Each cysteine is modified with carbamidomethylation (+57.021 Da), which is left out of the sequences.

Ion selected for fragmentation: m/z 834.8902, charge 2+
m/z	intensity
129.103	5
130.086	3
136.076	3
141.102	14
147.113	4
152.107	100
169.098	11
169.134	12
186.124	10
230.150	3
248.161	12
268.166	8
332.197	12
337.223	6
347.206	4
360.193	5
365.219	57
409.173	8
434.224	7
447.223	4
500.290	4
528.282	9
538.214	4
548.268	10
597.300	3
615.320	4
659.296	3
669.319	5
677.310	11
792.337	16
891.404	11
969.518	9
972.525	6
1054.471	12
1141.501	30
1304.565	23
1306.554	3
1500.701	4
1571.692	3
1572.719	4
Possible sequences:
  PAK(cr)YSYVDENGETK, good, 90%
Mods: crotonylation on K3
Calculated mass: 1667.7679 Da
Error: -1.2 ppm
Matched intensity: 64%
Bond coverage: 11 of 13
Protein: DNA-binding protein H-NS (hns, P0ACG0)
Protein positions: 94-107
Taxon: Escherichia coli
Observed mass: 1667.766 Da
Explained peaks:
129.103	5	y1-H2O
130.086	3	y1-NH3
136.076	3	Imm-Y
141.102	14	a2
147.113	4	y1
152.107	100	?
169.098	11	b2
169.134	12	?
186.124	10	?
230.150	3	y2-H2O
248.161	12	y2
268.166	8	AK(cr) internal
332.197	12	K(cr)Y-CO internal
337.223	6	a3
347.206	4	b3-H2O
360.193	5	K(cr)Y internal
365.219	57	b3
409.173	8	?
434.224	7	y4
447.223	4	K(cr)YS internal
500.290	4	a4
528.282	9	b4
538.214	4	?
548.268	10	y5
597.300	3	b5-H2O
615.320	4	b5
659.296	3	y6-H2O
669.319	5	?
677.310	11	y6
792.337	16	y7
891.404	11	y8
969.518	9	?
972.525	6	?
1054.471	12	y9
1141.501	30	y10
1304.565	23	y11
1306.554	3	?
1500.701	4	?
1571.692	3	?
1572.719	4	?

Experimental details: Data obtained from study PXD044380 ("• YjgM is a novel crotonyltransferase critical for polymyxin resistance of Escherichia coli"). Sample origin: Escherichia coli. The sample: material: whole-cell protein; genotype: wild type; extract: crotonyl-lysine peptide enrichment. The digesting enzyme was trypsin. Mass spectrometer: Q Exactive. Fragmentation method: HCD.